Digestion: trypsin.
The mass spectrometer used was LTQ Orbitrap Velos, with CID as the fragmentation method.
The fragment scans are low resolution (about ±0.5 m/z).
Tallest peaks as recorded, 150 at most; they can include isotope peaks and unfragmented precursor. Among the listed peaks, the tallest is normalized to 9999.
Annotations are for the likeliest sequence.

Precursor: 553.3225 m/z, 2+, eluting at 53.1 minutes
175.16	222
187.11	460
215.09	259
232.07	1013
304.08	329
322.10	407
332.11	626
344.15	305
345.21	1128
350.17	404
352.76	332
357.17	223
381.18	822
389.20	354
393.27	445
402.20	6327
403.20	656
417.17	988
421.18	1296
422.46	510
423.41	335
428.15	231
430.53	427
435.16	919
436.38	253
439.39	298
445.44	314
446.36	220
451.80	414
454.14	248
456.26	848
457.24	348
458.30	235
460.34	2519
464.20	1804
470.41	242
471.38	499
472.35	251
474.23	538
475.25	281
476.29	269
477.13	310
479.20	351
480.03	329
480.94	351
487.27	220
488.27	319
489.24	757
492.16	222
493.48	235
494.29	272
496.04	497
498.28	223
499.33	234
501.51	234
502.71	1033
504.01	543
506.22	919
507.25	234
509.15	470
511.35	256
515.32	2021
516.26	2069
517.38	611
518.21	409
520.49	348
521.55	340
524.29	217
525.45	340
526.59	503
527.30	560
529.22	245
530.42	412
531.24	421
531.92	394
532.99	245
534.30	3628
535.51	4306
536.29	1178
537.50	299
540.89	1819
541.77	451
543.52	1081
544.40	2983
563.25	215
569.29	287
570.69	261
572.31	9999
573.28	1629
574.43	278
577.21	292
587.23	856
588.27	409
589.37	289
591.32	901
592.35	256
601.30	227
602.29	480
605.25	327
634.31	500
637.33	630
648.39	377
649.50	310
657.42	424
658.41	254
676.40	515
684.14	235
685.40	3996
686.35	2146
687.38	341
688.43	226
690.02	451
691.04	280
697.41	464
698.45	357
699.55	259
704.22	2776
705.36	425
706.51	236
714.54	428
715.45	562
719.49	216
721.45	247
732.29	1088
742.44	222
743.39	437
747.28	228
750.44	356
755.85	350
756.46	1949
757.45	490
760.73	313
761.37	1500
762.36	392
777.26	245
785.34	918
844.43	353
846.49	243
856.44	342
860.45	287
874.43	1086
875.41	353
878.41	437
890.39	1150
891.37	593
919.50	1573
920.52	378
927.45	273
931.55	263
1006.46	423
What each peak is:
* 572.31 = y6
* 402.20 = y4
* 685.40 = y7
* 534.30 = b5
* 544.40 = precursor-H2O^2
* 704.22 = b7
* 460.34 = y9^2
* 516.26 = b5-H2O
* 515.32 = y5
* 756.46 = y8
* 919.50 = y9
* 761.37 = b8
* 421.18 = b4
* 345.21 = y3
* 874.43 = b9
* 232.07 = y2
* 506.22 = a5
* 591.32 = b6
* 332.11 = b3-H2O
* 517.38 = b5-H2O+i
* 757.45 = y8+i
* 187.11 = b2
* 743.39 = b8-H2O
* 705.36 = b7+i
* 322.10 = a3
* 350.17 = b3
* 762.36 = b8+i
* 920.52 = y9+i
* 875.41 = b9+i
* 856.44 = b9-H2O
* 931.55 = b10
* 592.35 = b6+i
* 175.16 = y1
Candidates:
* VSYALGIGIGR, 0.99
Modifications: none; Calculated monoisotopic mass: 1104.6291 Da; Mass error: +1.2 ppm; Share of listed intensity explained: 48%; Cleavages seen: 9 of 10; Measured neutral mass: 1104.630 Da